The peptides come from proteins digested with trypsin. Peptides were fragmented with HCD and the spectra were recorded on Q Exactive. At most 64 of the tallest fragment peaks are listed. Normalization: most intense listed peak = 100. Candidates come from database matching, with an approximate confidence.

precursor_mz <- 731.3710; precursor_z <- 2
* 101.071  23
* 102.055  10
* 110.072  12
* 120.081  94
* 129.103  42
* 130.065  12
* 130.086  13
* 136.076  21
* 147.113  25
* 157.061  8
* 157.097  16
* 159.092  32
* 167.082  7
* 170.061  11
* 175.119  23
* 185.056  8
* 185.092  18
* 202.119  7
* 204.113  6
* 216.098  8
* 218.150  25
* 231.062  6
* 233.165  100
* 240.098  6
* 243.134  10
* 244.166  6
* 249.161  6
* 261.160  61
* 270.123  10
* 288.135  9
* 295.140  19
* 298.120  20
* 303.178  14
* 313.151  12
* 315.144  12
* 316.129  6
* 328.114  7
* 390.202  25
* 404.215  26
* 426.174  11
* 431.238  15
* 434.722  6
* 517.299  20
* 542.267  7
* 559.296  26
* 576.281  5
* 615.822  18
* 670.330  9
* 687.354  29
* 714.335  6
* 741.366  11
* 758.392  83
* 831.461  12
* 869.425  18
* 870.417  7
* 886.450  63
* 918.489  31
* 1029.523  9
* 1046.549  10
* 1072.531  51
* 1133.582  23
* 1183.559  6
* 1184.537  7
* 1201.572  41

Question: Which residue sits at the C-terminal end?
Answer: R, arginine.

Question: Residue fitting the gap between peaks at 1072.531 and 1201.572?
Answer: The gap comes to 129.041. The residue that fits is glutamate (E), residue mass 129.043.

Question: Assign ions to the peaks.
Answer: y1 (175.119), y2 (303.178), y3 (431.238), y4 (559.296), y5 (687.354), y6 (758.392), y7 (886.450), y8 (1072.531), y9 (1201.572), b2 (261.160), b3 (390.202), b4 (576.281), y4-NH3 (542.267), y5-NH3 (670.330), y6-NH3 (741.366), y7-NH3 (869.425), y9-H2O (1183.559), y9-NH3 (1184.537), a2 (233.165), internal LE (243.134), internal EW-CO (288.135), internal EW-H2O (298.120), internal WQ (315.144), internal EW (316.129), imm(Q) (101.071), imm(E) (102.055), imm(F) (120.081), imm(W) (159.092)

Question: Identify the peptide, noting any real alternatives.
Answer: FLEWQAQQQQR 99%
Another precursor seems to contribute: DDPSQSTNVLGEAK (2+, m/z 730.85): y1 (147.113), y2 (218.150), b2 (231.062), b3 (328.114), y4 (404.215), y5 (517.299), y8 (831.461), y9 (918.489), y10 (1046.549), y11 (1133.582)